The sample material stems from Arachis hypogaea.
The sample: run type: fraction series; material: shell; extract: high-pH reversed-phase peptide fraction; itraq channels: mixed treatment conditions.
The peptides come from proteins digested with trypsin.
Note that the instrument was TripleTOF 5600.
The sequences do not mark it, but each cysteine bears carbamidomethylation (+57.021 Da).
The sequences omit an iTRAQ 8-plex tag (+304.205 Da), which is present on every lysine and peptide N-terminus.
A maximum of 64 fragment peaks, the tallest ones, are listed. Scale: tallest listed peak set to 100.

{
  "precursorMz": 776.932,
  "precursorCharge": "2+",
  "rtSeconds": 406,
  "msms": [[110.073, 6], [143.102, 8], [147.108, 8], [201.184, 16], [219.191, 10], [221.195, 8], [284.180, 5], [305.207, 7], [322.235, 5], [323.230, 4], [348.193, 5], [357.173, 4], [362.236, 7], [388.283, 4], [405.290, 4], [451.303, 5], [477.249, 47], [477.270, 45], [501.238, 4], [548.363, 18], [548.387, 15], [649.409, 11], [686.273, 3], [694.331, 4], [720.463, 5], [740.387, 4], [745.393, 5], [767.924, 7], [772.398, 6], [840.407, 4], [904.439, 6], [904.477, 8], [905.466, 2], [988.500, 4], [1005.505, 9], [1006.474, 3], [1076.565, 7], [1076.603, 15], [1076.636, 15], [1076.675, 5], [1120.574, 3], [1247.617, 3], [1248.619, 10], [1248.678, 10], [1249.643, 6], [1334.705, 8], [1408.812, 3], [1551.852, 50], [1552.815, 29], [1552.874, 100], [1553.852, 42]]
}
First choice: GDPMQATPK (0.99)
Modifications: only the fixed ones | Intensity explained: 20% | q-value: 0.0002 | Source protein: Tyrosinase copper-binding domain-containing protein (Ahy_A03g011642, A0A445DRB1) | Measured neutral mass: 1551.849 Da
Identified fragments:
m/z 477.270: b(2)+
m/z 548.363: y(2)+
m/z 1076.603: y(7)+
m/z 649.409: y(3)+
m/z 1005.505: b(7)+
m/z 362.236: b(1)+
m/z 767.924: precursor-H2O++
m/z 904.439: b(6)+
m/z 720.463: y(4)+